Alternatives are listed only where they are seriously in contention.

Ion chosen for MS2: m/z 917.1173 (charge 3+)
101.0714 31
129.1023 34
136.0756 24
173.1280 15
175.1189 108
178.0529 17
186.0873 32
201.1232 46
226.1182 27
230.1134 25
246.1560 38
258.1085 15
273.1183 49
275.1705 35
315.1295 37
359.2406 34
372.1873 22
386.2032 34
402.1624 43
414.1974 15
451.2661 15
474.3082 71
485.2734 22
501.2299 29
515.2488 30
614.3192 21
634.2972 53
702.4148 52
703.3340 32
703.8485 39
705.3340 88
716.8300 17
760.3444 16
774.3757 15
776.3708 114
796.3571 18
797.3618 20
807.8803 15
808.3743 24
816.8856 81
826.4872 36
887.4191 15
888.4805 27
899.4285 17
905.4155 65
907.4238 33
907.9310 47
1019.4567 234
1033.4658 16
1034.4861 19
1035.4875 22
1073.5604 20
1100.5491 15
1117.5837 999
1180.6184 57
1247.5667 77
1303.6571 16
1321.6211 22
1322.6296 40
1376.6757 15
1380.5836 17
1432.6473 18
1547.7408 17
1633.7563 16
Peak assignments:
Imm-Q: 101.0714
Imm-Y: 136.0756
internal IS-CO: 173.1280
y1+: 175.1189
internal GQ: 186.0873
internal IS: 201.1232
internal QE-CO: 230.1134
y2+: 246.1560
internal QE: 258.1085
internal SGQ: 273.1183
internal GQE: 315.1295
y3+: 359.2406
internal ISGQ: 386.2032
internal SGQE: 402.1624
internal GQEV: 414.1974
y9-H2O++: 501.2299
y5+: 634.2972
y6+: 705.3340
y13++: 716.8300
y14++: 760.3444
y7+: 776.3708
y15-H2O++: 807.8803
y15-NH3++: 808.3743
y15++: 816.8856
y8+: 905.4155
y9+: 1019.4567
b9-NH3+: 1100.5491
b9+: 1117.5837
y11+: 1247.5667
y13+: 1432.6473
Best hit: [Carbamyl]-NRGNYVLEKISGQEVNEAAC[Carbamidomethyl]DIAR [confident, 98%]
Modifications: carbamylation on the N-terminus and carbamidomethylation on C20
Theoretical neutral mass: 2748.3249 Da
Precursor mass error: +1.9 ppm
Share of listed intensity explained: 72%
Cleavages seen: 12 of 23
Species: Homo sapiens
Precursor neutral mass: 2748.330 Da

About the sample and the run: The biological material was derived from Homo sapiens. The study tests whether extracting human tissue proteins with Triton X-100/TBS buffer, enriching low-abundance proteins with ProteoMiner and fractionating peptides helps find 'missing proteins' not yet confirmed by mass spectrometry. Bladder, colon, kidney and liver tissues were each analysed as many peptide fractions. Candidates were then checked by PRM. The sample: material: liver tissue; method: LC-MS/MS, Q Exactive HF. Peptide fragmentation: HCD.